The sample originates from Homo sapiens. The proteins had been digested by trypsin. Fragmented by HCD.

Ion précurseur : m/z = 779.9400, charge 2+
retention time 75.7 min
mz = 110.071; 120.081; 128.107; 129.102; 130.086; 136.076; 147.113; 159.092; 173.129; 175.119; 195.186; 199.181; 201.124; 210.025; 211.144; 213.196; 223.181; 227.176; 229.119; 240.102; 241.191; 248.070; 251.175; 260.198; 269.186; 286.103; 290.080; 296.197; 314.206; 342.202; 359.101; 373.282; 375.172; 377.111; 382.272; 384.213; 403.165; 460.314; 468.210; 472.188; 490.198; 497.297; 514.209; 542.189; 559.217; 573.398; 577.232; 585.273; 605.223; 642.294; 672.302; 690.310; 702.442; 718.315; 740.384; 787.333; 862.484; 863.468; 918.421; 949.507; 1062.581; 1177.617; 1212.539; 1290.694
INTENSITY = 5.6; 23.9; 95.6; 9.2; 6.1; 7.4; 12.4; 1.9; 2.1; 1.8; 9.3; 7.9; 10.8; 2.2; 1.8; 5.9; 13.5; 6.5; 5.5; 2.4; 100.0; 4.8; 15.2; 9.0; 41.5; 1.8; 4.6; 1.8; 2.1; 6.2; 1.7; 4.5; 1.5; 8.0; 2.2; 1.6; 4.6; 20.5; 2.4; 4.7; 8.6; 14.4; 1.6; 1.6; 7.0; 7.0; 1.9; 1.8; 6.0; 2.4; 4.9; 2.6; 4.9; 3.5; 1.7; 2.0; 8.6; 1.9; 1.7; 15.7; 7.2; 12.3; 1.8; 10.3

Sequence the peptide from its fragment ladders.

Precursor: m/z 779.9400; charge: 2+; neutral mass: 1557.865 Da.

y series read C-terminus first; origin at water plus a proton (19.018):
y1 147.113: +128.095 = K
y2 260.198: +113.085 = L/I
y3 373.282: +113.084 = L/I
y4 460.314: +87.032 = S
y5 573.398: +113.084 = L/I
y6 702.442: +129.044 = E
y7 862.484: +160.042 = C(+57.02)
y8 949.507: +87.023 = S
y9 1062.581: +113.074 = L/I
y10 1177.617: +115.036 = D
y11 1290.694: +113.077 = L/I
Taking the last y ion from MH+ leaves 268.18 = a gap of unknown composition

The b series goes from the N-terminus, and its starting value is a proton (1.007):
b? 269.186: +268.179 = a gap of unknown composition
b? 382.272: +113.086 = L/I
b? 497.297: +115.025 = D

Together the steps give [268.179]LDLSC[+57.0215]ELSLLK, with each open stretch written as its mass. L is written for L/I.

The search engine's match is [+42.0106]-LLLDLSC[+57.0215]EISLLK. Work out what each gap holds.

Gap 268.179 -> [+42.0106]-LL (268.179)
Its calculated mass is 1557.869 Da, and the precursor gives 1557.865.

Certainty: firm, 99%
Ions assigned: 128.107 a1+, 129.102 y1-H2O+, 130.086 y1-NH3+, 147.113 y1+, 173.129 int LS-CO, 199.181 int LL-CO, 201.124 int LS, 227.176 int LL, 229.119 int LD, 241.191 a2+, 248.070 int SC[+57.0215], 251.175 b2-H2O+, 260.198 y2+, 269.186 b2+, 290.080 int C[+57.0215]E, 296.197 int ISL-H2O, 314.206 int ISL, 342.202 int LLD, 359.101 int SC[+57.0215]E-H2O, 373.282 y3+, 377.111 int SC[+57.0215]E, 382.272 b3+, 403.165 int C[+57.0215]EI, 460.314 y4+, 490.198 int LSC[+57.0215]E, 497.297 b4+, 573.398 y5+, 702.442 y6+, 862.484 y7+, 949.507 y8+, 1062.581 y9+, 1177.617 y10+, 1290.694 y11+